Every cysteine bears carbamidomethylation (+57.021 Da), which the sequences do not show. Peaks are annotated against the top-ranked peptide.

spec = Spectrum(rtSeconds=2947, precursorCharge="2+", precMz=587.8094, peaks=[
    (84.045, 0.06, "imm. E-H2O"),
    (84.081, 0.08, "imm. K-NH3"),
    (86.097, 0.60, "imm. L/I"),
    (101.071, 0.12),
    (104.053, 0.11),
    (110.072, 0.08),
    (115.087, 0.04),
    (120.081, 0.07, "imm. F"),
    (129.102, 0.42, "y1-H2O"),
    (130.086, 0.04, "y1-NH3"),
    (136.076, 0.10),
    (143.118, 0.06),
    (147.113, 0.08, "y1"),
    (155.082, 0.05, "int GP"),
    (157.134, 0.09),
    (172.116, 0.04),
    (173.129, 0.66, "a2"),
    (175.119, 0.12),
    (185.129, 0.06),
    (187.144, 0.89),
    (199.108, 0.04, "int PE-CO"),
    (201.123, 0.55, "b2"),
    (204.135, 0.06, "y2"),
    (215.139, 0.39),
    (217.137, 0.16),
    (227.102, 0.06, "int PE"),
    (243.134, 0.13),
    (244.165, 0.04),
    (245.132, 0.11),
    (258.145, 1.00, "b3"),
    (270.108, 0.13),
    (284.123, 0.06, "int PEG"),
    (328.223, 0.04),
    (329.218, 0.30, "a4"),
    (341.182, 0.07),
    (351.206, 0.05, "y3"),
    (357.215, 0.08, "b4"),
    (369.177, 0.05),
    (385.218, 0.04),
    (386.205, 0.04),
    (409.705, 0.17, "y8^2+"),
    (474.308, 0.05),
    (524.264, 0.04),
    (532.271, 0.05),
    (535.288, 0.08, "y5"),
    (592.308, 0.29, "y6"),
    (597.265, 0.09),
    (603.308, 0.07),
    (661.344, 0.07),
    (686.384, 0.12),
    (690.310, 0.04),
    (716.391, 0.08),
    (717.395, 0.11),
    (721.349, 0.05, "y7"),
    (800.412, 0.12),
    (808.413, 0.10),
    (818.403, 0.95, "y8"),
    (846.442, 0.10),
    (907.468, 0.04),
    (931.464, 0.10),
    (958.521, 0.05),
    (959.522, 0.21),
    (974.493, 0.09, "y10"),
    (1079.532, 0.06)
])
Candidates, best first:
- SLGVPEGPSFGK, 0.99
Mass error: +1.1 ppm; Explained intensity: 57%; Backbone bonds with an ion: 9 of 11; From protein: Ribonuclease Z (rnz, Q1DEJ2); Residues: 164-175; Organism: Myxococcus xanthus; Observed mass: 1173.604 Da; Order not shown by the fragments: S1-L2, P8-S9
Looks chimeric with: TILELAEQQK/2 at m/z 586.83, with b2 215.139, b3 328.223, y4 532.271, y5 603.308, y6 716.391, y8 958.521

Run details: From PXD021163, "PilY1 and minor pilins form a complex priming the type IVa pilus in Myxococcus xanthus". The sample under study is from Myxococcus xanthus DK 1622. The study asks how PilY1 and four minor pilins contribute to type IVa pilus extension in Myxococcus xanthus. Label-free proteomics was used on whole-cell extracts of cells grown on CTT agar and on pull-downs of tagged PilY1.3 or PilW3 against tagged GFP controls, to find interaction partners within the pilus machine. Sample conditions: strain: DK1622 derivative. Digestion: trypsin. Data acquired on Q Exactive.